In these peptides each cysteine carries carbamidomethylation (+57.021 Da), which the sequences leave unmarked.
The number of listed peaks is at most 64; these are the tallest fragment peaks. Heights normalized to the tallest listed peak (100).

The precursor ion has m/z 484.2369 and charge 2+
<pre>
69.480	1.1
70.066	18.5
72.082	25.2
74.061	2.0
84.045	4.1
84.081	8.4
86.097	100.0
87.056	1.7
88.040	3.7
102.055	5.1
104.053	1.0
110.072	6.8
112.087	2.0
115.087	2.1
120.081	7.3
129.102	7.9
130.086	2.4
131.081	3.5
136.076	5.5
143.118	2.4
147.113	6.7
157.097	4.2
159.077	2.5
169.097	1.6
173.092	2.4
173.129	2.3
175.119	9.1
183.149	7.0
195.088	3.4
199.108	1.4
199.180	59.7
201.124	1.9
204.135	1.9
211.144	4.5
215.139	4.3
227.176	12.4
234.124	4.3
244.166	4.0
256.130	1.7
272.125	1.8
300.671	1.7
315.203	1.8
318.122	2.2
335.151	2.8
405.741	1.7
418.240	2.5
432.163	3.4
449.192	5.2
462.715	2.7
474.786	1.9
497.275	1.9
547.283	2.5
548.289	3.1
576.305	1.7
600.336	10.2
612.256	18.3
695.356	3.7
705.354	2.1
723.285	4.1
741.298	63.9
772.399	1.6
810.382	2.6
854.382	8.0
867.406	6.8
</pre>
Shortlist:
1) LIEYNCR	firm
Mods: only the fixed ones; Molecular formula: C41H66N12O13S; Source protein: Phosphoribosylamine--glycine ligase (purD, A0ABX6EJS2); Order not fixed by the main ion series: none
Peaks accounted for: imm. E-18 (84.05) | imm. L/I (86.10) | imm. N (87.06) | imm. E (102.06) | imm. R-17 (112.09) | imm. Y (136.08) | y1 (175.12) | a2 (199.18) | b2 (227.18) | y2-17 (318.12) | y2 (335.15) | y3-17 (432.16) | y3 (449.19) | y4 (612.26) | y5-18 (723.29) | y5 (741.30) | y6 (854.38)

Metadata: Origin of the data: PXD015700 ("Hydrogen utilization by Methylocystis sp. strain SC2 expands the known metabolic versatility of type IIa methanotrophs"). Source species: Methylocystis hydrogenophila. Conditions of this sample: strain: SC2; material: cells. The protein sample was treated with trypsin for digestion. For these measurements the instrument was Q Exactive.